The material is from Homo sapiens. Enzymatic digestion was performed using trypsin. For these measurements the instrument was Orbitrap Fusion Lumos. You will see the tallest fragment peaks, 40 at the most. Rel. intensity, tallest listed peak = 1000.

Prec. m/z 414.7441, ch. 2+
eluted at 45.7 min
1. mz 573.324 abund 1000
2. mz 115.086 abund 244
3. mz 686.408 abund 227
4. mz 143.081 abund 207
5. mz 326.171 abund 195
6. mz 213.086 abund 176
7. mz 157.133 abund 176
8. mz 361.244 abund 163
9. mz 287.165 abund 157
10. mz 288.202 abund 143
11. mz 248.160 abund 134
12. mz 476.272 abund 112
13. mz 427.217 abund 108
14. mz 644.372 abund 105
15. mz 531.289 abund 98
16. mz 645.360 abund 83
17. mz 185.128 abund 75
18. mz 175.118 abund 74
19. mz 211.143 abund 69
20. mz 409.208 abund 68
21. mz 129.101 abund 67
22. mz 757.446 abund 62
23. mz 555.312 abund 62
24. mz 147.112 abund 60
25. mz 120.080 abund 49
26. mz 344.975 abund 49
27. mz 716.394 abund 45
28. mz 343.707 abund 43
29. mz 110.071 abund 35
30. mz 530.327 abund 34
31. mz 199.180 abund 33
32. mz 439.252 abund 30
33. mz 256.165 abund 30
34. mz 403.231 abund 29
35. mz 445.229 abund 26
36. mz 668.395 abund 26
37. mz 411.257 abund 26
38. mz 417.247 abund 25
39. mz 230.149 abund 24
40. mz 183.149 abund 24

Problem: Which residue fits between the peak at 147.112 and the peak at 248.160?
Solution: Taking the difference yields 101.048, in agreement with threonine (T), residue mass 101.048.

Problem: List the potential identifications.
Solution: AALPDLTK - near certain, 99%

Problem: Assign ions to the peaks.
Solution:
147.11	y1
248.16	y2
361.24	y3
476.27	y4
573.32	y5
287.17	y5^2
686.41	y6
343.71	y6^2
757.45	y7
143.08	b2
256.17	b3
129.10	y1-18
230.15	y2-18
555.31	y5-18
668.40	y6-18
115.09	a2
157.13	internal-AL-28
183.15	internal-LP-28
185.13	internal-AL
211.14	internal-LP
213.09	internal-PD
326.17	internal-LPD
427.22	internal-PDLT
439.25	internal-LPDL

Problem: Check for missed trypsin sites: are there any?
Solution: Missed sites: 0.

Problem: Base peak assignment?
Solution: The peak at m/z 573.324 is assigned to y5, which represents the last 5 residues (PDLTK), charge 1+.

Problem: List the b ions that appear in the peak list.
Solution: b2 and b3.

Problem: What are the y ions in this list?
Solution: y1, y2, y3, y4, y5, y6 and y7.